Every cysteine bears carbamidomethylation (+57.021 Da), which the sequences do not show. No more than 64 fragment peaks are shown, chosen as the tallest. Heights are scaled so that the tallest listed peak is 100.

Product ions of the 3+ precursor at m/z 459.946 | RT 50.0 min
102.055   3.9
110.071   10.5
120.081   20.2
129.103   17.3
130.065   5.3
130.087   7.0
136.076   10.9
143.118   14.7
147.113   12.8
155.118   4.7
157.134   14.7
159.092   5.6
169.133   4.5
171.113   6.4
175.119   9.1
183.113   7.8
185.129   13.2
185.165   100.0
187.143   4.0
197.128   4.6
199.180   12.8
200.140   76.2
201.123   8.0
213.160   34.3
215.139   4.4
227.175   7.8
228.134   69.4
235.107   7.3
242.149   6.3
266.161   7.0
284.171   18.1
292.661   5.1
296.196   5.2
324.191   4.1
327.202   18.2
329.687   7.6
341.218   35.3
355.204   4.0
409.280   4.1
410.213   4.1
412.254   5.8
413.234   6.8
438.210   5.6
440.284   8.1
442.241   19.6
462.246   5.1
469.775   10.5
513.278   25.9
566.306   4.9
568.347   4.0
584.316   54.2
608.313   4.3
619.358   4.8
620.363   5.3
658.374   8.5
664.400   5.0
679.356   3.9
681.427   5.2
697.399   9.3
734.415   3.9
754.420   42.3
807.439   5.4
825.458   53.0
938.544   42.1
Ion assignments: y1 +K = 147.11; y2 +H = 284.17; y4 +SA = 442.24; y5 +A = 513.28; y6 +A = 584.32; y6++ = 292.66; y7 +I = 697.40; y8 +G = 754.42; y9 +A = 825.46; y9++ = 413.23; y10 +L = 938.54; y10++ = 469.78; b2 +VL = 213.16; b3 +N = 327.20; b4 +I = 440.28; b7 +LAG = 681.43; y1-H2O = 129.10; y1-NH3 = 130.09; y2-H2O = 266.16; y6-H2O = 566.31; y9-H2O = 807.44; b7-NH3 = 664.40; a2 = 185.17; int(GI-CO) = 143.12; int(LA-CO) = 157.13; int(GI) = 171.11; int(LA) = 185.13; int(IL-CO) = 199.18; int(LN-CO) = 200.14; int(IL) = 227.18; int(LN) = 228.13; int(LAG) = 242.15; int(LNI) = 341.22; int(NILA) = 412.25; H immonium = 110.07
Best match: VLNILAGIAASAHK (99%)
Modified residues: none
Chemical formula: C62H108N18O17
Monoisotopic mass: 1376.8140 Da
Matched intensity: 82%
Backbone bonds with an ion: 11 of 13
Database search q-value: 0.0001
Observed mass: 1376.816 Da
Order not shown by the fragments: V1-L2, S11-A12

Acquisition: The protease used was trypsin.